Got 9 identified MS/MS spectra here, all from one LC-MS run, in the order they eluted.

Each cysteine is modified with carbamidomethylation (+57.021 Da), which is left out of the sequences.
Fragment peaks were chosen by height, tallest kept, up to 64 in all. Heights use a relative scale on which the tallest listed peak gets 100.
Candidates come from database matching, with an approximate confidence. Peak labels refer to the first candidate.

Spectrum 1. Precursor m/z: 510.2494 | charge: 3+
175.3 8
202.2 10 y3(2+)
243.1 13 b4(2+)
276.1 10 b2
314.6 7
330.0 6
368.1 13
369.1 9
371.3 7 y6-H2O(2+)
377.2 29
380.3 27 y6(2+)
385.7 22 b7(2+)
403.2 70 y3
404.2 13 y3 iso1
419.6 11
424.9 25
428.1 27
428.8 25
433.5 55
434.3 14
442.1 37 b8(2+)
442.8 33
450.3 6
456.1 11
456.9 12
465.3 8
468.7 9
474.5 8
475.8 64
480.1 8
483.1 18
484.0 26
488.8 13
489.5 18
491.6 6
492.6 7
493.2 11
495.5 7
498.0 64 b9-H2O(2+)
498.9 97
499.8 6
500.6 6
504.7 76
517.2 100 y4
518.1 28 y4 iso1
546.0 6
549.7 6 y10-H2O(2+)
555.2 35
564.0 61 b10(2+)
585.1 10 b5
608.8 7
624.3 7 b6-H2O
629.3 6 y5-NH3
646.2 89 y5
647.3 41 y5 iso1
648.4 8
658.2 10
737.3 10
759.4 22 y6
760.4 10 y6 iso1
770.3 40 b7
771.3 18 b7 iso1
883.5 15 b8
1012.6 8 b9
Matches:
1. FQHATGQLENPMR (prob. 0.99)
Elemental formula: C65H101N21O20S; Intensity explained: 49%; Protein match: Large ribosomal subunit protein uL29 (rpmC, A0AAC9QT62); Species: Eubacterium limosum; Neutral mass: 1527.726 Da

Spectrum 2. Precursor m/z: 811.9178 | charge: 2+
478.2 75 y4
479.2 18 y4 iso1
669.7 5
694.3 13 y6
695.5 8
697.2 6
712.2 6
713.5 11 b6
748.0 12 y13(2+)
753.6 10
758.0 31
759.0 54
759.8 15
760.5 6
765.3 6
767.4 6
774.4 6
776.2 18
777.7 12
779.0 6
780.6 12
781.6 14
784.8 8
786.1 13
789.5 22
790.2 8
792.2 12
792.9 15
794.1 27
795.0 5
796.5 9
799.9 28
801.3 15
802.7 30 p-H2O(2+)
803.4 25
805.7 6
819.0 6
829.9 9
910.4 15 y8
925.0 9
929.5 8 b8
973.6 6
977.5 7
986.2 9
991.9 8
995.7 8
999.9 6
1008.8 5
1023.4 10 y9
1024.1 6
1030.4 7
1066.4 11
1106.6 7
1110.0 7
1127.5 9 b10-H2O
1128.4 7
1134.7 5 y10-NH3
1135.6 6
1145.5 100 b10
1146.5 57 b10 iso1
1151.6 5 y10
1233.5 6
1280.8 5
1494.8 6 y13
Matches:
1. KTLEQLSETDPYAK (prob. 0.99)
Elemental formula: C71H115N17O26; Intensity explained: 41%; Neutral mass: 1621.821 Da

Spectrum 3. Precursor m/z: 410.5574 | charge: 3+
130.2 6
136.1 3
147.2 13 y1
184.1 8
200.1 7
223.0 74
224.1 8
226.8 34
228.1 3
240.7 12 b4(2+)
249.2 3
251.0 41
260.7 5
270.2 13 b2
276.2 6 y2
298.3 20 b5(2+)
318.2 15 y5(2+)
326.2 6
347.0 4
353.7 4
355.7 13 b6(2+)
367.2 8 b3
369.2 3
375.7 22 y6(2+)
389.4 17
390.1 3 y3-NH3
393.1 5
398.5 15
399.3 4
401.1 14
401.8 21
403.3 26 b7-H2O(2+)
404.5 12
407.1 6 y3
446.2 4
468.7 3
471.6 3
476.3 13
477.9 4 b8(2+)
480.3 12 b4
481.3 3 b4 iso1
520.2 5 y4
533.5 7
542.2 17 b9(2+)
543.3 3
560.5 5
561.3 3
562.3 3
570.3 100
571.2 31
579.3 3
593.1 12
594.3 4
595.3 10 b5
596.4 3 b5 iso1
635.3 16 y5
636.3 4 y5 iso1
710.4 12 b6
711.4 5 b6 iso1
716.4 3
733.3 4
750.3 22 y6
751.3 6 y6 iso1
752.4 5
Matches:
1. RLPIDDIMEK (prob. 0.99)
Elemental formula: C53H92N14O17S; Intensity explained: 36%; Neutral mass: 1228.650 Da

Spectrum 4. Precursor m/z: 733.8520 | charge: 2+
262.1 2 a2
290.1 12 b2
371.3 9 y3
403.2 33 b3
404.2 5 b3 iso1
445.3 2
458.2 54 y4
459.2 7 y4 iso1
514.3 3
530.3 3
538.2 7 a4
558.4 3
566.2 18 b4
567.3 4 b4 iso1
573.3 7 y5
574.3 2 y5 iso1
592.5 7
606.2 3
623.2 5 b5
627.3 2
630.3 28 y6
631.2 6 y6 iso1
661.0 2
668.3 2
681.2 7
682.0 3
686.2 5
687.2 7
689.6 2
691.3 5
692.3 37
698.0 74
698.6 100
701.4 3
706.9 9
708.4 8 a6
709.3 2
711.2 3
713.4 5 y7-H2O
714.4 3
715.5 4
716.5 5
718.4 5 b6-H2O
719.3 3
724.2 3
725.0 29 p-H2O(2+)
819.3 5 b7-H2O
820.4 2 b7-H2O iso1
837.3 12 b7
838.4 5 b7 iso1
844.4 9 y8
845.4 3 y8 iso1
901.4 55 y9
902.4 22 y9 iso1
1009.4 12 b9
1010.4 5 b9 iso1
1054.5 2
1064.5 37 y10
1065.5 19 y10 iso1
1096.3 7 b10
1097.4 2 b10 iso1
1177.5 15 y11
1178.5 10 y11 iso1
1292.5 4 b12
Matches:
1. CELYGITGDSPVR (prob. 0.99)
Elemental formula: C62H99N17O22S; Intensity explained: 61%; Neutral mass: 1465.689 Da

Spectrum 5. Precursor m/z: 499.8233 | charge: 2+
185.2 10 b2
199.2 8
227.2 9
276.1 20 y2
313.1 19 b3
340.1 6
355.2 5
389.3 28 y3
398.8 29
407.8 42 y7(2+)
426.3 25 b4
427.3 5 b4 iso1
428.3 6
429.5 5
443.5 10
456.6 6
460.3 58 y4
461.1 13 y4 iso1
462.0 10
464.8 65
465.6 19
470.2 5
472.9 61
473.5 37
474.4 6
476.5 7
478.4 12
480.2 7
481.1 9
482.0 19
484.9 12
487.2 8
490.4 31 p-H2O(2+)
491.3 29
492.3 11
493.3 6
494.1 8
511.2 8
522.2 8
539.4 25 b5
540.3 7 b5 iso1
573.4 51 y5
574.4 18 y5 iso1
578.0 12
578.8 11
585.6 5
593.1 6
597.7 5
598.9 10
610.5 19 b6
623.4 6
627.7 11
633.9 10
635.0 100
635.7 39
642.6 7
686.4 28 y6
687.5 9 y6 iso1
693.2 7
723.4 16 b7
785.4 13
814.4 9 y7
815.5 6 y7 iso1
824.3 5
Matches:
1. LAQIIAITR (prob. 0.99)
Elemental formula: C45H83N13O12; Intensity explained: 39%; Neutral mass: 997.632 Da

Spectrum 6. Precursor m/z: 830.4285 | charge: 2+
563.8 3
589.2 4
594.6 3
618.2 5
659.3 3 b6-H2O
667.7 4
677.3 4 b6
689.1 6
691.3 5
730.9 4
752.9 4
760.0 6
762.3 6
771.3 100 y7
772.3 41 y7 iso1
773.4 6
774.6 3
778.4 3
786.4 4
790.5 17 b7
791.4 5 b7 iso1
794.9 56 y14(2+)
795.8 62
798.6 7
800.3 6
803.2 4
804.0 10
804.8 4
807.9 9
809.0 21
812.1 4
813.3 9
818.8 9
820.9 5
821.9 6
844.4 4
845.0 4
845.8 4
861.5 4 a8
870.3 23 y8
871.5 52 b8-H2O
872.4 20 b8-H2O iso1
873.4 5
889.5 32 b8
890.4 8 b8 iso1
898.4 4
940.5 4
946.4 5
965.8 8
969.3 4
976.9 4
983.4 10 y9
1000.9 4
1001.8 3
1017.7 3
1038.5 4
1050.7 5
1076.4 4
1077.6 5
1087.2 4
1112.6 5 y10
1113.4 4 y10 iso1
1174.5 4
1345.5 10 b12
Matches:
1. ATVYLELVPDDEPAK (prob. 0.90)
Elemental formula: C75H118N16O26; Intensity explained: 57%; Protein match: histidine kinase (B2M23_00505, A0AAC9W1I8); Species: Eubacterium limosum; Neutral mass: 1658.842 Da

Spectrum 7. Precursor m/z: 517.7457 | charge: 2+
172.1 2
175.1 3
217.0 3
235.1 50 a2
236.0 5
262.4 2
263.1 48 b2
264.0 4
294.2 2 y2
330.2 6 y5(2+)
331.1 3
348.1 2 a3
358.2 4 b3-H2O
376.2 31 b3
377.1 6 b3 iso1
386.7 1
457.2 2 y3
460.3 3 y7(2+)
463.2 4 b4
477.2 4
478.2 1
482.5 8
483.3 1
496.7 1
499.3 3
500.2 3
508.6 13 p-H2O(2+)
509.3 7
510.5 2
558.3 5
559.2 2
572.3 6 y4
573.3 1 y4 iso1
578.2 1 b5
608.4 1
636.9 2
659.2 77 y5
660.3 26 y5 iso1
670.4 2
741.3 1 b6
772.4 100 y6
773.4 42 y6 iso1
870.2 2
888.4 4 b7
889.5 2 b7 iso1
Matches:
1. DFISDYFK (prob. 0.99)
Elemental formula: C50H67N9O15; Intensity explained: 87%; Neutral mass: 1033.477 Da

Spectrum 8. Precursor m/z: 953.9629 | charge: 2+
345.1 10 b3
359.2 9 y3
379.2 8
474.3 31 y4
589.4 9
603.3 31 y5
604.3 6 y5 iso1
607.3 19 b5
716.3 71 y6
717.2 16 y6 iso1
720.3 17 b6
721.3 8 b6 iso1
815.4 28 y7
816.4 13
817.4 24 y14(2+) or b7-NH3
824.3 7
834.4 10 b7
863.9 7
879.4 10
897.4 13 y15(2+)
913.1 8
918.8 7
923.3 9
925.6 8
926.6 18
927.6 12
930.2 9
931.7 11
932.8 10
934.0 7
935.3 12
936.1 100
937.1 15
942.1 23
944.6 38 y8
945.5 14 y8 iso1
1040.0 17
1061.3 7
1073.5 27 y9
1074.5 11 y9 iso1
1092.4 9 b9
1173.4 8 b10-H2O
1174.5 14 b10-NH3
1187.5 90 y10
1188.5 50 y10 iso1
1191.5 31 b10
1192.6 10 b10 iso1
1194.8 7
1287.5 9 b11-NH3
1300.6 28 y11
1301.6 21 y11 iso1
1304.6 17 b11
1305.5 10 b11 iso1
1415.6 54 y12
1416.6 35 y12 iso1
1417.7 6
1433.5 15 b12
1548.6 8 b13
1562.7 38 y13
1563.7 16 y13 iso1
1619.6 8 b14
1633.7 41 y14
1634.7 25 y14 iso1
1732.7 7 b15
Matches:
1. ICAFDINEEVLEDALR (prob. 0.99)
Elemental formula: C82H131N21O29S; Intensity explained: 73%; Neutral mass: 1905.911 Da

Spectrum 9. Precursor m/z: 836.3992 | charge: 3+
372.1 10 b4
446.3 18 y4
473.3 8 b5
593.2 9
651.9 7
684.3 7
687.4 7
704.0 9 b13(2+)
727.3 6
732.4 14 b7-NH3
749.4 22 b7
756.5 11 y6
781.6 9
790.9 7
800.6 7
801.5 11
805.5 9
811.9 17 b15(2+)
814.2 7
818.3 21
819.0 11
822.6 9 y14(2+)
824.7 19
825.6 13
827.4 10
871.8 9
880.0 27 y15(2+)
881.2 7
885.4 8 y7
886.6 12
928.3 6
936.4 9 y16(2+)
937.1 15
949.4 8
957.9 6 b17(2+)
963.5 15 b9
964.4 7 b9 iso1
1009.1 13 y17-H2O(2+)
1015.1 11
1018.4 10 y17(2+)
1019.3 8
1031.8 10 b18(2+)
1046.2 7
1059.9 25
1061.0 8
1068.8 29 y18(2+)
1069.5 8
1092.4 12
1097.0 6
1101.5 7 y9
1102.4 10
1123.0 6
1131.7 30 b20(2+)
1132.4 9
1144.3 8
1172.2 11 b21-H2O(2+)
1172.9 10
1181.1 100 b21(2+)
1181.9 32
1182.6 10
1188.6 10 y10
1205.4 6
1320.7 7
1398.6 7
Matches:
1. SNAVTYIDVELNSSEEYFEAVK (prob. 0.99)
Elemental formula: C111H167N25O41; Intensity explained: 50%; Protein match: 3-dehydroquinate dehydratase (aroD, A0ABT5UUH1); Species: Eubacterium limosum; Neutral mass: 2506.176 Da

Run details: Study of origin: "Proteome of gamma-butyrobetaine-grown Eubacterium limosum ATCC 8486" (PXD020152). Sampled organism(s): Eubacterium limosum. Proteome of Eubacterium limosum grown on gamma-butyrobetaine to identify enzymes for its demethylation. Four biological replicate cultures were analyzed; comparison to lactate-grown cells comes from earlier datasets. Sample details: strain: ATCC 8486; genome: CP019962.1; material: cells; treatment: gamma-butyrobetaine as growth substrate; dose: 50 mM; medium: defined anaerobic low salt medium. Cleaved with trypsin. The mass spectrometer was Orbitrap Fusion. Fragment masses are of low resolution, good to about 0.5 m/z.